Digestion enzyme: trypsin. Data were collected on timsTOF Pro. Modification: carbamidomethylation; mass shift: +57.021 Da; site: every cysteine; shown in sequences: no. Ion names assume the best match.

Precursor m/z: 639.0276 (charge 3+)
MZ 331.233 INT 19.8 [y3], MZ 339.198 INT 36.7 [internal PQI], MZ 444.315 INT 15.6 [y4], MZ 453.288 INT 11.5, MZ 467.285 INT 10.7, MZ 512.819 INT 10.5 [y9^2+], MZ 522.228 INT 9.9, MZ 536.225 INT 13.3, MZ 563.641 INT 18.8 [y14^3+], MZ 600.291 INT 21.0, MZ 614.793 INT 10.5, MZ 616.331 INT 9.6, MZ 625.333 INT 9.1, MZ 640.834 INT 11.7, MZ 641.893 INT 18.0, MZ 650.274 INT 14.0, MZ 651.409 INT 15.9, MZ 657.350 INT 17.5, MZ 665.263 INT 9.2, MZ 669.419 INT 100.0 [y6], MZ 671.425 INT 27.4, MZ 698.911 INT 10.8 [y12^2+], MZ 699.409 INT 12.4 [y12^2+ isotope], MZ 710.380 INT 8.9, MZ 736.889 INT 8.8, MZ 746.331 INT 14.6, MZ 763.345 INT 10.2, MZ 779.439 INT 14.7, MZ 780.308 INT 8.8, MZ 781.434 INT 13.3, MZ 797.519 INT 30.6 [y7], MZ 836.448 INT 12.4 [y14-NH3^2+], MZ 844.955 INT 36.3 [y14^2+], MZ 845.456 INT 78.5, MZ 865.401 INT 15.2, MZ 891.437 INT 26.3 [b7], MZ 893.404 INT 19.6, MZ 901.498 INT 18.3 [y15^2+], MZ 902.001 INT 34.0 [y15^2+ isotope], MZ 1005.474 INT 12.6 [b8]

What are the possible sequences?
LLEYDKENIKPQILAK
Probability correct: 0.99